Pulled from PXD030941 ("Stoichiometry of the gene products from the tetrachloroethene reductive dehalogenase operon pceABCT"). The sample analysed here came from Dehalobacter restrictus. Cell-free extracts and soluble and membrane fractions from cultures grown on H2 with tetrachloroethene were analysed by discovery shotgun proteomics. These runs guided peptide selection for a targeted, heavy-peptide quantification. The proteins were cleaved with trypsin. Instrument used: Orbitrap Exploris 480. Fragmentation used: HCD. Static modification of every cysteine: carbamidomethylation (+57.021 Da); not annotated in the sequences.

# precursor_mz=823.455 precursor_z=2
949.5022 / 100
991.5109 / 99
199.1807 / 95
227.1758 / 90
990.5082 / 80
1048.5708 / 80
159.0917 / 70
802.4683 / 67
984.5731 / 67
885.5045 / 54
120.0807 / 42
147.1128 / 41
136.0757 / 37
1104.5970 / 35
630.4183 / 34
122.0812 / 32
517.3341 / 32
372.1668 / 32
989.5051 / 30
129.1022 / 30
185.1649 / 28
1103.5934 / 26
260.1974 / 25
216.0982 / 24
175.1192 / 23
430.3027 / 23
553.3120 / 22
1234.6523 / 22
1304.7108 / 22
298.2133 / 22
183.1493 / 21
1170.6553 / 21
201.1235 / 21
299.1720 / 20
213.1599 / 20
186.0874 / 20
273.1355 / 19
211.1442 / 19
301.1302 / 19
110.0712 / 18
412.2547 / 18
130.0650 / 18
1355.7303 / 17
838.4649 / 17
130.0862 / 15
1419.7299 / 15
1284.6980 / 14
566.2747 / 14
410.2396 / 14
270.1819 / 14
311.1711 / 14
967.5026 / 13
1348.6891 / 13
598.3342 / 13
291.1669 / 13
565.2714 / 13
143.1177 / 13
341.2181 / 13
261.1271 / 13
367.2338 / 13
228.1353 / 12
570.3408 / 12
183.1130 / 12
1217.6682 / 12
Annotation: 129.1022 (y1-H2O+); 130.0862 (y1-NH3+); 147.1128 (y1+); 159.0917 (imm W); 183.1130 (internal-LS-H2O); 186.0874 (internal-AN); 199.1807 (a2+); 201.1235 (internal-LS); 227.1758 (b2+); 260.1974 (y2+); 273.1355 (internal-NW-CO); 298.2133 (b3+); 299.1720 (internal-LAN); 301.1302 (internal-NW); 372.1668 (internal-ANW); 412.2547 (b4+); 430.3027 (y4+); 517.3341 (y5+); 570.3408 (a5+); 598.3342 (b5+); 630.4183 (y6+); 802.4683 (y8+); 885.5045 (y9-CH4SO+); 949.5022 (y9+); 984.5731 (y10-CH4SO+); 1048.5708 (y10+); 1170.6553 (y11-CH4SO+); 1234.6523 (y11+); 1284.6980 (y12-CH4SO+); 1348.6891 (y12+); 1355.7303 (y13-CH4SO+); 1419.7299 (y13+)
Proposed sequence: LLANWVM(+15.99)GDLSGLLK
Reliability: 0.99
Modifications: oxidation on M7 | Matched intensity: 59% | Cleavages seen: 11 of 14 | Source protein: Aspartyl/glutamyl-tRNA(Asn/Gln) amidotransferase subunit B (gatB, A0A857DJY0) | Observed mass: 1644.895 Da | Stretches of unproven order: G8-D9, G12-L13